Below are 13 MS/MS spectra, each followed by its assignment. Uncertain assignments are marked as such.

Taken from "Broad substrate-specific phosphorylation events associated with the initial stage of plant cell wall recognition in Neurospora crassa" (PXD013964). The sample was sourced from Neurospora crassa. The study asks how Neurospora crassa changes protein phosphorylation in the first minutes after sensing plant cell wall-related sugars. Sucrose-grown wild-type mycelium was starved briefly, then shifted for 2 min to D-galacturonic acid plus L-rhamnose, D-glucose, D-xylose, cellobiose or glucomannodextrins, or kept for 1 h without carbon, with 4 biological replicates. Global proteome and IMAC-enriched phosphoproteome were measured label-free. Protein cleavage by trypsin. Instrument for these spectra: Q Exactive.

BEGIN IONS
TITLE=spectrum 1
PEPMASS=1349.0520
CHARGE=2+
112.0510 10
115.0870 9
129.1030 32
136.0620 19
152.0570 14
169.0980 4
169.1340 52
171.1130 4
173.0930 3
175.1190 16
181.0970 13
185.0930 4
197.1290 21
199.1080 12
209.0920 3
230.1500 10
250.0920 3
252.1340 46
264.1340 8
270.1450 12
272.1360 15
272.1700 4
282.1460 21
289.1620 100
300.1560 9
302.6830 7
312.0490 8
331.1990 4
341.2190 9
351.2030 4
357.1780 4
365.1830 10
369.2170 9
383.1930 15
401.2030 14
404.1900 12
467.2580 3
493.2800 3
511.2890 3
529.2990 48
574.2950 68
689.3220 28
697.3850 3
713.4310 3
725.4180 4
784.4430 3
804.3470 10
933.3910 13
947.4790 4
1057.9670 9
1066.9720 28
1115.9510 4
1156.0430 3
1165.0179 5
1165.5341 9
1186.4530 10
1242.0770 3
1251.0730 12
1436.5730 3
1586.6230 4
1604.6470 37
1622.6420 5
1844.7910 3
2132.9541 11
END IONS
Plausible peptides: {"ATPVPTTT(ph)KPASYS(ph)SDEDDGIDNR": "very low", "ATPVPTTT(ph)KPASYSS(ph)DEDDGIDNR": "very low", "ATPVPTTT(ph)KPAS(ph)YSSDEDDGIDNR": "very low"}
Matched peaks (top candidate): 173.0930 -> b2+, 175.1190 -> y1+, 252.1340 -> b3-H2O+, 270.1450 -> b3+, 272.1360 -> y2-NH3+, 282.1460 -> int PTT-H2O, 289.1620 -> y2+, 300.1560 -> int PTT, 341.2190 -> a4+, 351.2030 -> b4-H2O+, 369.2170 -> b4+, 404.1900 -> y3+, 574.2950 -> y5+, 689.3220 -> y6+, 804.3470 -> y7+, 933.3910 -> y8+, 1115.9510 -> y20-H3PO4++

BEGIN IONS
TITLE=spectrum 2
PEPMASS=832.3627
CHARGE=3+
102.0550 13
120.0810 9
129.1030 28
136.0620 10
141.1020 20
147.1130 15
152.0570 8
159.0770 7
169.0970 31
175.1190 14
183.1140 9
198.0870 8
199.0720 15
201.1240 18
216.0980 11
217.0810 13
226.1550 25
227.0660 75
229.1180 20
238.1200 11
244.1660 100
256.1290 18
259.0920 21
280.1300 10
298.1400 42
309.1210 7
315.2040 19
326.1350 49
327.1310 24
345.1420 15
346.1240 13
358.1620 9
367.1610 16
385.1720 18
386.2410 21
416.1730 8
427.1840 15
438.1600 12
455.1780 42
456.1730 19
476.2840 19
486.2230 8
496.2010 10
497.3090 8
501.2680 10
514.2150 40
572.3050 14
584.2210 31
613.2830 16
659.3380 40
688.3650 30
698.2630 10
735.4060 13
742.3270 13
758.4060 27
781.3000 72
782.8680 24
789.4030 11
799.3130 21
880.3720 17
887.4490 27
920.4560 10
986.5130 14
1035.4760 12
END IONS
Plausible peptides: {"(ac)-S(ph)DVEENTVPASEEVEVSADAAPK": "very high"}
PTMs: acetylation on the N-terminus and phosphorylation on S1; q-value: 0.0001; Source protein: 40S ribosomal protein S12 (NCU06432, Q7RV74)
Matched peaks: 102.0550 -> E immonium, 129.1030 -> y1-H2O+, 147.1130 -> y1+, 226.1550 -> y2-H2O+, 227.0660 -> b2-H3PO4+, 238.1200 -> int PAS-H2O, 244.1660 -> y2+, 256.1290 -> int PAS, 315.2040 -> y3+, 326.1350 -> b3-H3PO4+, 327.1310 -> int ENT-H2O, 345.1420 -> int ENT, 346.1240 -> int SEE, 358.1620 -> int VEE, 385.1720 -> int PASE, 386.2410 -> y4+, 455.1780 -> b4-H3PO4+, 501.2680 -> y5+, 514.2150 -> int PASEE, 572.3050 -> y6+, 584.2210 -> b5-H3PO4+, 613.2830 -> int PASEEV, 659.3380 -> y7+, 698.2630 -> b6-H3PO4+, 758.4060 -> y8+, 799.3130 -> b7-H3PO4+, 887.4490 -> y9+, 986.5130 -> y10+

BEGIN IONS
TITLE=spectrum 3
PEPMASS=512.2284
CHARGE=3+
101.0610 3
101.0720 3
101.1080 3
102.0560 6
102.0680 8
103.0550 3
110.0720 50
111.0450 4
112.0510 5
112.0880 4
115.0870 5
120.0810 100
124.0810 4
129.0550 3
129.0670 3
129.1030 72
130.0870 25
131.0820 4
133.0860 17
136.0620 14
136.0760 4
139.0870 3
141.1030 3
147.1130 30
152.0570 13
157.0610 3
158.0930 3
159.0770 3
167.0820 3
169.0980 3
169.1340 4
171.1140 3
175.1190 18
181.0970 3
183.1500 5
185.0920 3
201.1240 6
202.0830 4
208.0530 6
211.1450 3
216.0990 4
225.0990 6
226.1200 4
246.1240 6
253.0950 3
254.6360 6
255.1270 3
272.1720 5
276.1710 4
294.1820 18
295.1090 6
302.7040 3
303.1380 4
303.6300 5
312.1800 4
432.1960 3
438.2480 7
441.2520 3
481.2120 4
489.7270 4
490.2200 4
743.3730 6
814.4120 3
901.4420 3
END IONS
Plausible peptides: {"KNSS(ph)HSATNSFFK": "low", "KNS(ph)SHSATNSFFK": "low", "KNSSHS(ph)ATNSFFK": "very low"}
Source protein: KH domain-containing protein (NCU05266, Q7S859)
Matched peaks (top candidate): 101.1080 -> a1+, 110.0720 -> H immonium, 120.0810 -> F immonium, 129.1030 -> y1-H2O+, 130.0870 -> y1-NH3+, 131.0820 -> int SA-CO, 147.1130 -> y1+, 159.0770 -> int SA, 202.0830 -> int NS, 216.0990 -> int TN, 225.0990 -> int HS, 226.1200 -> b2-NH3+, 276.1710 -> y2-H2O+, 294.1820 -> y2+, 441.2520 -> y3+, 743.3730 -> y6+, 814.4120 -> y7+, 901.4420 -> y8+

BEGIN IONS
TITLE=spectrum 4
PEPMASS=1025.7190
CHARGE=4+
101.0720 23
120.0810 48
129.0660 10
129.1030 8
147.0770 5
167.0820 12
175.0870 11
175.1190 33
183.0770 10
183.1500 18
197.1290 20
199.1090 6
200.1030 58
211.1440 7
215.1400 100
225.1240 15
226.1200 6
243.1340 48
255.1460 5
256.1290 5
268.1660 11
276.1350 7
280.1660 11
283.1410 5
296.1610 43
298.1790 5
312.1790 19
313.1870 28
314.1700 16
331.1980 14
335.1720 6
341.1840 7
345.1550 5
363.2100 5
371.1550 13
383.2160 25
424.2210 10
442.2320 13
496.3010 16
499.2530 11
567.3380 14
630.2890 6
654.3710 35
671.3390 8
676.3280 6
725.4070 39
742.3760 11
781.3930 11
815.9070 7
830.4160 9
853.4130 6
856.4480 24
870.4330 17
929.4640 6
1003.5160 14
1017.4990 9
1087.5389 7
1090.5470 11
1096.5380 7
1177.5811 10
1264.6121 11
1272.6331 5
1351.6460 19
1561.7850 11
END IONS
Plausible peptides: {"EIAQPTGDKTAAQFSVS(ph)PSTFQS(ph)PISSSSFMASALAHR": "very low", "EIAQPTGDKT(ph)AAQFSVSPSTFQS(ph)PISSSSFMASALAHR": "very low", "EIAQPT(ph)GDKTAAQFSVSPSTFQS(ph)PISSSSFMASALAHR": "very low", "EIAQPTGDKTAAQFS(ph)VSPSTFQS(ph)PISSSSFMASALAHR": "very low"}
Matched peaks (top candidate): 101.0720 -> Q immonium, 120.0810 -> F immonium, 175.1190 -> y1+, 183.1500 -> int PI-CO, 199.1090 -> int PT, 200.1030 -> int AQ, 211.1440 -> int PI, 215.1400 -> a2+, 225.1240 -> b2-H2O+, 226.1200 -> int QP, 243.1340 -> b2+, 256.1290 -> int PTG, 276.1350 -> int QF, 280.1660 -> int PIS-H2O, 296.1610 -> b3-H2O+, 298.1790 -> int PIS, 312.1790 -> y2+, 313.1870 -> int IAQ, 314.1700 -> b3+, 363.2100 -> y7++, 371.1550 -> int PTGD, 383.2160 -> y3+, 424.2210 -> b4-H2O+, 442.2320 -> b4+, 496.3010 -> y4+, 499.2530 -> int PTGDK, 567.3380 -> y5+, 654.3710 -> y6+, 676.3280 -> y13++, 725.4070 -> y7+, 781.3930 -> y15++, 815.9070 -> y16-H3PO4++, 856.4480 -> y8+, 1003.5160 -> y9+, 1090.5470 -> y10+, 1177.5811 -> y11+, 1264.6121 -> y12+, 1351.6460 -> y13+, 1561.7850 -> y15+

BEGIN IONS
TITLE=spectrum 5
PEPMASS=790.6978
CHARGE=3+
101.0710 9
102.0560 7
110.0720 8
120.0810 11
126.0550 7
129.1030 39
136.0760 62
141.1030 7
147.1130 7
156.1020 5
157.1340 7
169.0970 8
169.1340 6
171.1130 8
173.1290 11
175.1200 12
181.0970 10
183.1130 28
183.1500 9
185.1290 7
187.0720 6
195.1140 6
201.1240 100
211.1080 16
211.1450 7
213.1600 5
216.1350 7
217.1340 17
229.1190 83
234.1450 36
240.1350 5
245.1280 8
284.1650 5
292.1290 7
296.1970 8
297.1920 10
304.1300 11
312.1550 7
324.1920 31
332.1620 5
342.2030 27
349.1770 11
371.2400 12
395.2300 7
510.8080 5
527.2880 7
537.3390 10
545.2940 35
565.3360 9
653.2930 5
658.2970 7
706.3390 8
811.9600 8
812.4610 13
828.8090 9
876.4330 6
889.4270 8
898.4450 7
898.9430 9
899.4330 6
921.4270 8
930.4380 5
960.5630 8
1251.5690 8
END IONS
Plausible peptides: {"EVLAPFSM(ox)SHTNGRTT(ph)PVDSK": "very low", "EVLAPFS(ph)M(ox)SHTNGRTTPVDSK": "very low", "EVLAPFSM(ox)S(ph)HTNGRTTPVDSK": "very low", "EVLAPFSM(ox)SHT(ph)NGRTTPVDSK": "very low"}
Matched peaks (top candidate): 102.0560 -> a1+, 110.0720 -> H immonium, 120.0810 -> F immonium, 129.1030 -> y1-H2O+, 141.1030 -> int AP-CO, 147.1130 -> y1+, 157.1340 -> int LA-CO, 169.0970 -> int AP, 185.1290 -> int LA, 201.1240 -> a2+, 211.1080 -> b2-H2O+, 213.1600 -> int VL, 216.1350 -> y2-H2O+, 217.1340 -> int PF-CO, 229.1190 -> b2+, 234.1450 -> y2+, 245.1280 -> int PF, 312.1550 -> int PVD, 324.1920 -> b3-H2O+, 332.1620 -> int PFS, 342.2030 -> b3+, 395.2300 -> b4-H2O+, 527.2880 -> y5-H2O+, 545.2940 -> y5+, 930.4380 -> y17-H3PO4++

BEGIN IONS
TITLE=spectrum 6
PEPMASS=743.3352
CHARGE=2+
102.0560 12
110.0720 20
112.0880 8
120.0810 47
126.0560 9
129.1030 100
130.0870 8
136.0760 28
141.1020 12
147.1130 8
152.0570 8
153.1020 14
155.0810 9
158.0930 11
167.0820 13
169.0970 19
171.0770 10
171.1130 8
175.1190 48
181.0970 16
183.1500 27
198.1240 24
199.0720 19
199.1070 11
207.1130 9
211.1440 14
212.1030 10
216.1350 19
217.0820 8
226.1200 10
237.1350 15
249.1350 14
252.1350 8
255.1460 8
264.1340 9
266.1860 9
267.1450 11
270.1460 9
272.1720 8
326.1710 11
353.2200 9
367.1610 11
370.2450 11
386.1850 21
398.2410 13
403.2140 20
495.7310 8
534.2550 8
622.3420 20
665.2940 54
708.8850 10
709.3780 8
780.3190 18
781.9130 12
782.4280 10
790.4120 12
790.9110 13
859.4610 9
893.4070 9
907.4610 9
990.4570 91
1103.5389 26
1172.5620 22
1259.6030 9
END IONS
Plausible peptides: {"KSS(ph)LPIDMMPMR": "very high"}
PTMs: phosphorylation on S3; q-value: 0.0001; Source protein: Uncharacterized protein (NCU06691, Q1K745)
Matched peaks: 112.0880 -> R-NH3 immonium, 158.0930 -> y1-NH3+, 175.1190 -> y1+, 198.1240 -> b2-H2O+, 199.1070 -> b2-NH3+, 216.1350 -> b2+, 326.1710 -> int PID, 386.1850 -> y3-NH3+, 398.2410 -> b4-H3PO4+, 403.2140 -> y3+, 495.7310 -> y8++, 534.2550 -> y4+, 665.2940 -> y5+, 780.3190 -> y6+, 893.4070 -> y7+, 990.4570 -> y8+, 1103.5389 -> y9+, 1172.5620 -> y10-H3PO4+, 1259.6030 -> y11-H3PO4+

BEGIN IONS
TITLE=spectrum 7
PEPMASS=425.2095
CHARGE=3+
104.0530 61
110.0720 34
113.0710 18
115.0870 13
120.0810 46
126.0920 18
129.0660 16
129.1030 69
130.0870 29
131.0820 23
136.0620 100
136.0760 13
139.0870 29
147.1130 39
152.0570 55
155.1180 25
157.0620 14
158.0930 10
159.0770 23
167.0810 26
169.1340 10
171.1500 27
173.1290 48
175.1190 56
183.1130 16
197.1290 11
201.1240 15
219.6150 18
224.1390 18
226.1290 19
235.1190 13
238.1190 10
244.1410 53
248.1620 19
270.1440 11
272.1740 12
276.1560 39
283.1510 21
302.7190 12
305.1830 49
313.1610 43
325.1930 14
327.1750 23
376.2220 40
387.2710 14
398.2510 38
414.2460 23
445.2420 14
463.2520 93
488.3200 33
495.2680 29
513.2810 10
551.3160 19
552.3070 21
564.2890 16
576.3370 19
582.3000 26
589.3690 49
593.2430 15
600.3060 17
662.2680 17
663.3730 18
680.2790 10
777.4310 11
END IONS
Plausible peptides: {"RSS(ph)LSSLSAGTK": "high", "RS(ph)SLSSLSAGTK": "very low", "RSSLS(ph)SLSAGTK": "very low"}
PTMs: phosphorylation on S3; Source protein: non-specific serine/threonine protein kinase (stk-38, Q7SBC1)
Matched peaks (top candidate): 129.1030 -> y1-H2O+, 130.0870 -> y1-NH3+, 147.1130 -> y1+, 226.1290 -> b2-H2O+, 244.1410 -> b2+, 248.1620 -> y2+, 305.1830 -> y3+, 313.1610 -> b3-H3PO4+, 376.2220 -> y4+, 445.2420 -> y5-H2O+, 463.2520 -> y5+, 513.2810 -> b5-H3PO4+, 576.3370 -> y6+, 593.2430 -> b5-H2O+, 600.3060 -> b6-H3PO4+, 663.3730 -> y7+, 680.2790 -> b6-H2O+

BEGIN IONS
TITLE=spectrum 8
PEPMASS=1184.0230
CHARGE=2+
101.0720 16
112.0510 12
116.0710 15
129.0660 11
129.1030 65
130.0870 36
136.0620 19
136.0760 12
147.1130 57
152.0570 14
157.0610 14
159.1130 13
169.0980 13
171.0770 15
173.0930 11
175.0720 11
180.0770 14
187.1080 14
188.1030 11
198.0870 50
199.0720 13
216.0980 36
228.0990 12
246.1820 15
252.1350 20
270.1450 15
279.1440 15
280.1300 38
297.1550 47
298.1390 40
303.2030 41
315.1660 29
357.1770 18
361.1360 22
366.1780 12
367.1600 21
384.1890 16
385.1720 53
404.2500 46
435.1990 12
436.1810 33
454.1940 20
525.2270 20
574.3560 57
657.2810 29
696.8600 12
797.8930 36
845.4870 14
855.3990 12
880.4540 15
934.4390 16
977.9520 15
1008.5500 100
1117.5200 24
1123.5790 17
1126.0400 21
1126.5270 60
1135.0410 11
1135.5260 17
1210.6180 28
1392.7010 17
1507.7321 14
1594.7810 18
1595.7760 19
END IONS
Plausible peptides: {"QSVSSADSDS(ph)LSDYRDGLTGVK": "high", "QSVSSADSDSLS(ph)DYRDGLTGVK": "very low"}
PTMs: phosphorylation on S10; Source protein: Developmental regulator flbA (NCU08319, V5IQ27)
Matched peaks (top candidate): 101.0720 -> a1+, 129.1030 -> y1-H2O+, 130.0870 -> y1-NH3+, 136.0760 -> Y immonium, 147.1130 -> y1+, 157.0610 -> int SS-H2O, 159.1130 -> int SV-CO, 169.0980 -> int SV-H2O, 175.0720 -> int SS, 187.1080 -> int SV, 188.1030 -> a2+, 198.0870 -> b2-H2O+, 199.0720 -> b2-NH3+, 216.0980 -> b2+, 246.1820 -> y2+, 297.1550 -> b3-H2O+, 298.1390 -> b3-NH3+, 303.2030 -> y3+, 315.1660 -> b3+, 361.1360 -> int SSAD, 384.1890 -> b4-H2O+, 385.1720 -> b4-NH3+, 404.2500 -> y4+, 435.1990 -> int DYR, 574.3560 -> y6+, 657.2810 -> b7-H2O+, 696.8600 -> y13-H3PO4++, 797.8930 -> y15-H3PO4++, 845.4870 -> y8+, 855.3990 -> y16-H3PO4++, 934.4390 -> y18-H3PO4++, 977.9520 -> y19-H3PO4++, 1008.5500 -> y9+, 1123.5790 -> y10+, 1135.0410 -> precursor-H3PO4++, 1210.6180 -> y11+, 1392.7010 -> y13-H3PO4+, 1507.7321 -> y14-H3PO4+, 1594.7810 -> y15-H3PO4+, 1595.7760 -> y15-H3PO4+ iso1

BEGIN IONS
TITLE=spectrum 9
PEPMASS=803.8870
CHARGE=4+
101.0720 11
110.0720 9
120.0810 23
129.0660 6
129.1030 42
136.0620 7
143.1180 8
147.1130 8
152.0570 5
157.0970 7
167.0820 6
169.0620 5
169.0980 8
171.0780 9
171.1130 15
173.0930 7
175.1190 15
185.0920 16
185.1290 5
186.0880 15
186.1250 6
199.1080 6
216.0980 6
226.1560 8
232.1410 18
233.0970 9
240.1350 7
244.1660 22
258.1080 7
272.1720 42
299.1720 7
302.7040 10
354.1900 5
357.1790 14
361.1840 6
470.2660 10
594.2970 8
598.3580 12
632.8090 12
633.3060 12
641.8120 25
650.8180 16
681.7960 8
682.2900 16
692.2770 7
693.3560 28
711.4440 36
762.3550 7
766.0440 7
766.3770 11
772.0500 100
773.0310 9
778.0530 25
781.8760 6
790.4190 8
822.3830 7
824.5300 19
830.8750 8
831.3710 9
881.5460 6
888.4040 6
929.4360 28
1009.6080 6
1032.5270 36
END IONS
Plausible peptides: {"KLGLDAILGQSSTAVSNTDGKTS(ph)PVGSHS(ph)PK": "low", "KLGLDAILGQSSTAVSNTDGKT(ph)SPVGSHS(ph)PK": "very low", "KLGLDAILGQSSTAVS(ph)NTDGKTSPVGSHS(ph)PK": "very low", "KLGLDAILGQSSTAVSNTDGKTS(ph)PVGS(ph)HSPK": "very low"}
Matched peaks (top candidate): 101.0720 -> Q immonium, 110.0720 -> H immonium, 129.1030 -> y1-H2O+, 147.1130 -> y1+, 157.0970 -> y3-H3PO4++, 226.1560 -> y2-H2O+, 244.1660 -> y2+, 299.1720 -> int LGQ, 357.1790 -> int GLDA, 594.2970 -> y6-H3PO4+, 598.3580 -> b6+, 692.2770 -> y6+, 711.4440 -> b7+, 790.4190 -> y8-H3PO4+, 824.5300 -> b8+, 830.8750 -> y16-H3PO4++, 831.3710 -> y16-H3PO4++ iso1, 881.5460 -> b9+, 888.4040 -> y8+, 1009.6080 -> b10+

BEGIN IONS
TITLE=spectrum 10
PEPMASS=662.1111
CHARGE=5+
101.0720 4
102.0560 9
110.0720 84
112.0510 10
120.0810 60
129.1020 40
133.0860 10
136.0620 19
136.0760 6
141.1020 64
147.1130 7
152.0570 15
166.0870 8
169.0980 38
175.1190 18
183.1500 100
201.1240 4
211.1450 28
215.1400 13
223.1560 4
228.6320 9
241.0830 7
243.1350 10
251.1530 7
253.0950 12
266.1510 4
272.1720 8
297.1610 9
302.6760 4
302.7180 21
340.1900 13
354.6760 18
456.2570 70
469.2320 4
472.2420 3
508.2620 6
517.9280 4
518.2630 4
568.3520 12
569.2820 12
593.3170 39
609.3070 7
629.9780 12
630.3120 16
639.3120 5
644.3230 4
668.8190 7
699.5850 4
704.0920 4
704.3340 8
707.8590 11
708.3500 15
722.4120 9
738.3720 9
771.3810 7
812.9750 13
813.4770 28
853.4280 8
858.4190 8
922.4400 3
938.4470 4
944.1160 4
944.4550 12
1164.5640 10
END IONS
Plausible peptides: {"PAPIEEGSNT(ph)PGRQSPGHHIELVDDHPSPR": "low", "PAPIEEGSNTPGRQS(ph)PGHHIELVDDHPSPR": "very low", "PAPIEEGS(ph)NTPGRQSPGHHIELVDDHPSPR": "very low"}
Source protein: Protein phosphatase PP1 regulatory subunit sds22 (NCU08385, Q7SD66)
Matched peaks (top candidate): 101.0720 -> Q immonium, 102.0560 -> E immonium, 110.0720 -> H immonium, 141.1020 -> a2+, 169.0980 -> b2+, 175.1190 -> y1+, 183.1500 -> int PI-CO, 211.1450 -> int PI, 215.1400 -> int IE-CO, 223.1560 -> int HI-CO, 228.6320 -> y4++, 243.1350 -> int IE, 251.1530 -> int HI, 253.0950 -> int DH, 266.1510 -> b3+, 272.1720 -> y2+, 297.1610 -> y5++, 340.1900 -> int PIE, 354.6760 -> y6++, 456.2570 -> y4+, 469.2320 -> int PIEE, 472.2420 -> y12+++, 517.9280 -> y13+++, 518.2630 -> y9++, 569.2820 -> y15+++, 593.3170 -> y5+, 707.8590 -> y12++, 708.3500 -> y6+, 853.4280 -> y15++, 922.4400 -> y8+, 1164.5640 -> y10+

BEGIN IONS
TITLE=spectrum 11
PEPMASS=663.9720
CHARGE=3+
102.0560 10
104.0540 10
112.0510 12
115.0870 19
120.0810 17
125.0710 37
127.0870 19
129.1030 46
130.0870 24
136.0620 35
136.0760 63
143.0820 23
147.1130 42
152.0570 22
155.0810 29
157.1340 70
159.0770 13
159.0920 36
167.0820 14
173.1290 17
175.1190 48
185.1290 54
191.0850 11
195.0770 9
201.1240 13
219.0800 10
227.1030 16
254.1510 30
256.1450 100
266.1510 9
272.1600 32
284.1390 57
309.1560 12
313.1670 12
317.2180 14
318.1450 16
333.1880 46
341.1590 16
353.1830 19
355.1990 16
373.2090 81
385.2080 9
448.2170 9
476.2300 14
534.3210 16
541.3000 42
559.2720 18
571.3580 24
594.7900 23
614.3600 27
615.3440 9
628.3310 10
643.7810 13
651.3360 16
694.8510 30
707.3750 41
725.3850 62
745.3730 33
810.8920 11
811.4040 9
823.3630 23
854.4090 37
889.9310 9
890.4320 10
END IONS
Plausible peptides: {"LASMTSLAGSGSRGS(ph)VDSAR": "very low", "LASMTSLAGS(ph)GSRGSVDSAR": "very low", "LASMTSLAGSGS(ph)RGSVDSAR": "very low"}
Source protein: Vesicle-mediated transporter (NCU01878, Q7SHC8)
Matched peaks (top candidate): 104.0540 -> M immonium, 157.1340 -> a2+, 175.1190 -> y1+, 185.1290 -> b2+, 254.1510 -> b3-H2O+, 272.1600 -> b3+, 333.1880 -> y3+, 373.2090 -> int TSLA, 448.2170 -> y4+, 559.2720 -> y12-H3PO4++, 594.7900 -> y13-H3PO4++, 643.7810 -> y13++, 651.3360 -> y14-H3PO4++, 694.8510 -> y15-H3PO4++, 745.3730 -> y16-H3PO4++, 810.8920 -> y17-H3PO4++, 854.4090 -> y18-H3PO4++, 889.9310 -> y19-H3PO4++, 890.4320 -> y19-H3PO4++ iso1

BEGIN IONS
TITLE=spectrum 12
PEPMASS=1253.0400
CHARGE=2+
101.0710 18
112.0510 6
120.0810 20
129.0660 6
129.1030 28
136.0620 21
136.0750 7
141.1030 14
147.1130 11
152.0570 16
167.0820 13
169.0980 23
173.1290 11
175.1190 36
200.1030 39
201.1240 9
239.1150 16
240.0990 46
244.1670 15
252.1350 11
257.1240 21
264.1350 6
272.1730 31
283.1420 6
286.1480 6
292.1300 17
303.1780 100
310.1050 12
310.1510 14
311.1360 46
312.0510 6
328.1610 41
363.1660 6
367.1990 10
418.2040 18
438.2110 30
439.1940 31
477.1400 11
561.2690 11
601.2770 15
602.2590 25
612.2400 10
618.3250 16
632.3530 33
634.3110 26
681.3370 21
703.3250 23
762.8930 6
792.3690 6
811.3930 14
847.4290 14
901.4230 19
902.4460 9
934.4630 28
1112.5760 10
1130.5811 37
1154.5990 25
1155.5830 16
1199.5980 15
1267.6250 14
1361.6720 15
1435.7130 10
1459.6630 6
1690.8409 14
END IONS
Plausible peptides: {"QQAQYPS(ph)PDIS(ph)PVSTQSIDQR": "very high"}
PTMs: phosphorylation on S7 and phosphorylation on S11; Source protein: Uncharacterized protein (NCU04732, Q7S6H3)
Matched peaks: 101.0710 -> a1+, 136.0750 -> Y immonium, 173.1290 -> int SI-CO, 175.1190 -> y1+, 200.1030 -> int QA, 201.1240 -> int SI, 239.1150 -> b2-H2O+, 240.0990 -> b2-NH3+, 257.1240 -> b2+, 264.1350 -> int QY-CO, 286.1480 -> y2-NH3+, 292.1300 -> int QY, 303.1780 -> y2+, 310.1510 -> b3-H2O+, 311.1360 -> b3-NH3+, 328.1610 -> b3+, 363.1660 -> int AQY, 418.2040 -> y3+, 438.2110 -> b4-H2O+, 439.1940 -> b4-NH3+, 477.1400 -> int PS(ph)PD, 601.2770 -> b5-H2O+, 602.2590 -> b5-NH3+, 618.3250 -> y5+, 762.8930 -> y14-H3PO4++, 847.4290 -> y7+, 934.4630 -> y8+, 1112.5760 -> y10-H2O+, 1130.5811 -> y10+, 1199.5980 -> y11-H3PO4+

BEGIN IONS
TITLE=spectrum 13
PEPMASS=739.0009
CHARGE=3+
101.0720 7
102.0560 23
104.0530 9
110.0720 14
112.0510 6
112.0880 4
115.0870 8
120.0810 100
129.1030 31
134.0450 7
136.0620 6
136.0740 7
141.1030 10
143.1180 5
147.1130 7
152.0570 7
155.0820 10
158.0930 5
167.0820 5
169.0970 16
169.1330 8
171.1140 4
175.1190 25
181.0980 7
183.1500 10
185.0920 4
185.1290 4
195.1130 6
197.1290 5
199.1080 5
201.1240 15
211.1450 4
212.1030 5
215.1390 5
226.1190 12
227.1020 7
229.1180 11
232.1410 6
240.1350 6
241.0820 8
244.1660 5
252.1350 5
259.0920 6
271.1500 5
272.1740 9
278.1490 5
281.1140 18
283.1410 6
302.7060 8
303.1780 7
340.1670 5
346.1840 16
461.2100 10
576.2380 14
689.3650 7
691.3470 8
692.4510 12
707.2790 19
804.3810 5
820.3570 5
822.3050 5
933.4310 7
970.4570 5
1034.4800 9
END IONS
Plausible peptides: {"RNS(ph)DTSVLDLTEDEKEQR": "low", "RNSDTS(ph)VLDLTEDEKEQR": "very low", "RNSDT(ph)SVLDLTEDEKEQR": "very low"}
Source protein: Pal1-domain-containing protein (NCU00687, Q7SHW7)
Matched peaks (top candidate): 101.0720 -> Q immonium, 102.0560 -> E immonium, 112.0880 -> R-NH3 immonium, 158.0930 -> y1-NH3+, 175.1190 -> y1+, 271.1500 -> b2+, 303.1780 -> y2+, 340.1670 -> b3-H3PO4+, 689.3650 -> y5+, 804.3810 -> y6+, 822.3050 -> b7-H2O+, 933.4310 -> y7+, 970.4570 -> b9-H3PO4+, 1034.4800 -> y8+